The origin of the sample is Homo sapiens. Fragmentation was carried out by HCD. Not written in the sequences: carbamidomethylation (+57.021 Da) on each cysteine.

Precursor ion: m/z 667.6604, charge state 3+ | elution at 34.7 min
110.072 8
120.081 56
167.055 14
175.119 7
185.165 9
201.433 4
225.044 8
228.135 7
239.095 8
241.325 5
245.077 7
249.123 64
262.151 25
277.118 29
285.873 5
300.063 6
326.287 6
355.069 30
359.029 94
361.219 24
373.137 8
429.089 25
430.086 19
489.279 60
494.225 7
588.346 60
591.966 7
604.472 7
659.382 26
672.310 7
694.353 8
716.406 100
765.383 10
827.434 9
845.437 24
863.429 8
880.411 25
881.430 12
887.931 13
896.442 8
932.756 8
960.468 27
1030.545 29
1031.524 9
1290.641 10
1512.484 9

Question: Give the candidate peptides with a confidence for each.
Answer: FEPSHLTSAADEGAVQVSR - high, 99%

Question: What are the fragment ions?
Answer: 175.119 [y1+] | 262.151 [y2+] | 361.219 [y3+] | 489.279 [y4+] | 588.346 [y5+] | 659.382 [y6+] | 716.406 [y7+] | 845.437 [y8+] | 960.468 [y9+] | 1031.524 [y10+] | 1290.641 [y13+] | 277.118 [b2+] | 827.434 [y8-H2O+] | 249.123 [a2+] | 228.135 [int VQ] | 245.077 [int DE] | 373.137 [int ADEG] | 110.072 [imm(H)] | 120.081 [imm(F)]